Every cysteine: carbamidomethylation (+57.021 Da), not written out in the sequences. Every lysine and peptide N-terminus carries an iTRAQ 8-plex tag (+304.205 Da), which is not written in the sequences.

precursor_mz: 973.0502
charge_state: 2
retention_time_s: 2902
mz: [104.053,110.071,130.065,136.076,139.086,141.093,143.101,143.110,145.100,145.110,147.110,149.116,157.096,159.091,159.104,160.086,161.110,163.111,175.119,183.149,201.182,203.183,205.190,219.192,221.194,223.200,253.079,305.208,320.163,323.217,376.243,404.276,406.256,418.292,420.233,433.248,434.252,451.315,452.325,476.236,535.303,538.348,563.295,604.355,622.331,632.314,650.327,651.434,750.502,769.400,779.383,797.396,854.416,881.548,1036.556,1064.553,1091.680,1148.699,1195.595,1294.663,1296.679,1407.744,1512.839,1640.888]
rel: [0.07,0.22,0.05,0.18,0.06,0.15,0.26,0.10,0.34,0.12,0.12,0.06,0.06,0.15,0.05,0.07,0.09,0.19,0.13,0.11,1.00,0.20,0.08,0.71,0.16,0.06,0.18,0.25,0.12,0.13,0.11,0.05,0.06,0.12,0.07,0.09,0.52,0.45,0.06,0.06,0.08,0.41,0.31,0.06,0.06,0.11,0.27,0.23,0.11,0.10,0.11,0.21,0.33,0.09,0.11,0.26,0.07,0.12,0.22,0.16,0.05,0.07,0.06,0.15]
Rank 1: EESFGPIMVISK
Confidence: confident, 99%
Intensity explained: 42%
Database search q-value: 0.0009
Neutral mass: 1944.086 Da
Order not shown by the fragments: P6-I7
Peak annotations:
451.315 y1+
538.348 y2+
651.434 y3+
750.502 y4+
881.548 y5+
1091.680 y7+
1148.699 y8+
434.252 b1+
563.295 b2+
650.327 b3+
797.396 b4+
854.416 b5+
1064.553 b7+
1195.595 b8+
1294.663 b9+
1407.744 b10+
632.314 b3-H2O+
779.383 b4-H2O+
406.256 a1+
535.303 a2+
622.331 a3+
769.400 a4+
1036.556 a7+
104.053 Imm-M

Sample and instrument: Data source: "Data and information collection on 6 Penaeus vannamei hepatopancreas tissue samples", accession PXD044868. The sample material stems from Penaeus vannamei. Experimental condition: material: hepatopancreas; treatment: white spot syndrome virus infection; time: 12 h post infection. Protease for the digest: trypsin. The instrument used was Q Exactive HF.